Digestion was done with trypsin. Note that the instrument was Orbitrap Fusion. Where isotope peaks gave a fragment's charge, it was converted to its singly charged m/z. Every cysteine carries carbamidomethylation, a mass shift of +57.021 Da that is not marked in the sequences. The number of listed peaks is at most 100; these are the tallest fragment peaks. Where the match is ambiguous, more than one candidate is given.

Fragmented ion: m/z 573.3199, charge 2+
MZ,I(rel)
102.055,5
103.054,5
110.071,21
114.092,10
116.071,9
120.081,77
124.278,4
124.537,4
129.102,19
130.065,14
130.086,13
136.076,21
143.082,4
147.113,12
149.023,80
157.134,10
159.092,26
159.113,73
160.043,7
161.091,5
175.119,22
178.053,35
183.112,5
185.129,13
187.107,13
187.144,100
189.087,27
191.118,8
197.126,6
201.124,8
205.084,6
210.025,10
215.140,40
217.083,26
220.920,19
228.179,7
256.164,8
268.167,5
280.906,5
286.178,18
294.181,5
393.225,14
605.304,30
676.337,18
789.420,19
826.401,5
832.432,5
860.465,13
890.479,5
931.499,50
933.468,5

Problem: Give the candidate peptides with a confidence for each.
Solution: TIAALAPDFAR, probability 0.99

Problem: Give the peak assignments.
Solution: 175.119 y1, 393.225 y3, 605.304 y5, 676.337 y6, 789.420 y7, 860.465 y8, 931.499 y9, 215.140 b2, 286.178 b3, 197.126 b2-H2O, 268.167 b3-H2O, 187.144 a2, 143.082 int(AA), 157.134 int(IA-CO), 185.129 int(IA), 256.164 int(IAA), 120.081 imm F

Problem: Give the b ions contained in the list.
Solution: b2 and b3.

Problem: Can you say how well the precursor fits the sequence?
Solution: The calculated value is m/z 573.3193, and the resulting error is +1.0 ppm.

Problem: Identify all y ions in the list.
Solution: y1, y3, y5, y6, y7, y8 and y9.